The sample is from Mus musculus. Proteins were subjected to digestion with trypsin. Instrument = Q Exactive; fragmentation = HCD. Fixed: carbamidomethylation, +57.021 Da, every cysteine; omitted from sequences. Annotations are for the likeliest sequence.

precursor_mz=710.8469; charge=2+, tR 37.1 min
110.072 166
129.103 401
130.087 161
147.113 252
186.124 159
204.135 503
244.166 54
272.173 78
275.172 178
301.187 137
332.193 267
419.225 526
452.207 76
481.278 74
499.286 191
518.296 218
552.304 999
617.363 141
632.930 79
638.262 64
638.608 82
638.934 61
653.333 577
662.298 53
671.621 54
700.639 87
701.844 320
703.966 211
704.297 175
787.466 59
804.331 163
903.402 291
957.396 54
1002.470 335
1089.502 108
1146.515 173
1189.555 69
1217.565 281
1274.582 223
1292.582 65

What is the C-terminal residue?
Lysine, written K.

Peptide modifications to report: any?
Modifications to report: none.

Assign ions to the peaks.
129.103,y1-H2O
130.087,y1-NH3
147.113,y1
186.124,y2-H2O
204.135,y2
275.172,y3
332.193,y4
419.225,y5
452.207,b8²⁺
518.296,y6
552.304,y11²⁺
617.363,y7
653.333,y13²⁺
701.844,parent-H2O²⁺
787.466,y9
804.331,b7
903.402,b8
1002.470,b9
1089.502,b10
1146.515,b11
1217.565,b12
1274.582,b13

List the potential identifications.
DSDCRAVVVSGAGK [99%]

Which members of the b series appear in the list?
b7, b8, b9, b10, b11, b12 and b13.

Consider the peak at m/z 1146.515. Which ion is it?
The m/z 1146.515 peak is b11, meaning the first 11 residues (DSDCRAVVVSG), charge 1+.

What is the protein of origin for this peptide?
Delta(3,5)-Delta(2,4)-dienoyl-CoA isomerase, mitochondrial (Ech1, O35459), residues 98 to 111.

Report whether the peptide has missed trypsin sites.
Uncut after R5; total 1.